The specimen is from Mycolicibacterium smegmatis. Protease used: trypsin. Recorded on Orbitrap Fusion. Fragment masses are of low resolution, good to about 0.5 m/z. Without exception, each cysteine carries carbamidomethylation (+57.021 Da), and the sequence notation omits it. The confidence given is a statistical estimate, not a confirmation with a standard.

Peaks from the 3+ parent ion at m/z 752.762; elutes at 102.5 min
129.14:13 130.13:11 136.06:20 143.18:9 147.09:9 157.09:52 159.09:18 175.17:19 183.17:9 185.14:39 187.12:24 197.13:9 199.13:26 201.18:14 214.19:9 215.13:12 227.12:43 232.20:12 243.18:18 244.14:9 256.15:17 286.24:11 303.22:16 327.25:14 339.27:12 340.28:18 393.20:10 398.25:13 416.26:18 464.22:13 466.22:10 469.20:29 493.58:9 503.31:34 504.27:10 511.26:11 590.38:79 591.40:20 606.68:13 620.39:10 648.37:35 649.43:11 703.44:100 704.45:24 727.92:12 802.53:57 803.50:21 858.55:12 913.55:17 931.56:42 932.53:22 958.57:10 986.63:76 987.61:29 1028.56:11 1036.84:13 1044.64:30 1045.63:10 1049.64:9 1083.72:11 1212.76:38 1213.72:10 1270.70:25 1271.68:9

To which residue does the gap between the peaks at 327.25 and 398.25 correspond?
A difference of 71.00 is observed; it matches alanine (A), residue mass 71.04.

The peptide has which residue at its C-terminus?
R, arginine.

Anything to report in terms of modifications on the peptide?
Negative.

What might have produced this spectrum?
ALAAALHPLQPEIEVISSLAGR (99%)

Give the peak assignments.
157.09 = y1-H2O or a2, 175.17 = y1, 185.14 = b2, 214.19 = y2-H2O, 215.13 = y2-NH3, 232.20 = y2, 256.15 = b3, 303.22 = y3, 327.25 = b4, 398.25 = b5, 416.26 = y4, 503.31 = y5, 504.27 = y5 13C, 511.26 = b6, 590.38 = y6, 591.40 = y6 13C, 620.39 = a7 or y17+++, 648.37 = b7, 649.43 = b7 13C, 703.44 = y7, 704.45 = y7 13C, 727.92 = b14++, 802.53 = y8, 803.50 = y8 13C, 858.55 = b9, 913.55 = y9-H2O, 931.56 = y9, 932.53 = y9 13C, 958.57 = a10, 986.63 = b10, 987.61 = b10 13C, 1036.84 = y20++, 1044.64 = y10, 1045.63 = y10 13C, 1083.72 = b11, 1212.76 = b12, 1213.72 = b12 13C, 1270.70 = y12, 1271.68 = y12 13C

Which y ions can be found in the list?
y1, y2, y3, y4, y5, y6, y7, y8, y9, y10, y12 and y20.

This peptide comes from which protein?
Precorrin-6x reductase (cobK, A0QZ29), residues 20 to 41.

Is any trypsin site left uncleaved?
Missed sites: 0.